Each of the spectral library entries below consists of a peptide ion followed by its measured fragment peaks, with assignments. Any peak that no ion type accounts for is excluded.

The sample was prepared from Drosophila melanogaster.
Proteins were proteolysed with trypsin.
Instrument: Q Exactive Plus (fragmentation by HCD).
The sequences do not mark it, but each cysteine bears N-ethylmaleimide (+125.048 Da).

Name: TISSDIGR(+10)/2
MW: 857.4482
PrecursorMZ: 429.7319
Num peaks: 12
60.045 10 imm(S)
74.061 36 a1
86.097 155 imm(L/I)
185.128 25 y1
187.144 999 a2
215.139 232 b2
242.150 25 y2
355.233 65 y3
420.726 18 precursor-H2O^2
470.262 13 y4
557.292 22 y5
644.325 244 y6
Estimated confidence: 0.99

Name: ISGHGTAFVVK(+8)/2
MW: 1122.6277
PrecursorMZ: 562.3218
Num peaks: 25
86.097 887 imm(L/I)
110.072 227 imm(H)
120.081 197 imm(F)
137.117 421 y1-H2O
155.127 778 y1
167.093 70 int GH-CO
173.129 151 a2
195.088 98 int GH
201.124 149 b2
230.114 111 int GTA
254.196 396 y2
282.120 70 int SGH
367.209 212 a4
395.204 135 b4
433.752 473 y8^2
462.263 454 y9^2
496.775 151 y10-H2O^2
505.780 999 y10^2
553.316 303 precursor-H2O^2
729.440 458 y7
771.379 191 b8
870.447 307 b9
923.518 128 y9
969.515 105 b10
1010.553 73 y10
Estimated confidence: 0.99

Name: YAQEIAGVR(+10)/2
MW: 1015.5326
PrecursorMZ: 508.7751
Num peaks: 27
72.082 246 imm(V)
84.045 144 imm(E-H2O)
86.097 412 imm(L/I)
101.072 370 imm(Q)
102.056 61 imm(E)
136.076 999 imm(Y)
185.128 149 y1
200.103 88 int AQ
207.113 657 a2
230.114 32 int QE-CO
235.108 360 b2
258.109 89 int QE
263.173 46 y5^2
329.145 41 int AQE
341.218 248 y3
363.166 119 b3
382.718 470 y7-H2O^2
391.723 66 y7^2
412.255 477 y4
418.729 41 y8-NH3^2
492.209 75 b4
525.339 346 y5
654.382 524 y6
764.424 30 y7-H2O
765.413 107 y7-NH3
782.440 536 y7
853.478 227 y8
Estimated confidence: 0.99

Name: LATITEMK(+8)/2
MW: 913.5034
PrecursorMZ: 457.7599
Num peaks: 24
74.061 61 imm(T)
84.045 73 imm(E-H2O)
86.097 999 imm(L/I)
102.056 44 imm(E)
104.053 18 imm(M)
137.117 106 y1-H2O
155.127 88 y1
157.134 358 a2
185.129 281 b2
187.144 70 int TI-CO
197.129 20 int TI-H2O
215.139 52 int TI
268.168 29 b3-H2O
286.168 93 y2
356.694 73 y6-H2O^2
392.212 82 y7-H2O^2
397.199 24 y3-H2O
415.211 20 y3
445.231 21 int TITE
448.754 59 precursor-H2O^2
516.258 157 y4
730.390 292 y6
783.417 51 y7-H2O
801.428 106 y7
Estimated confidence: 0.99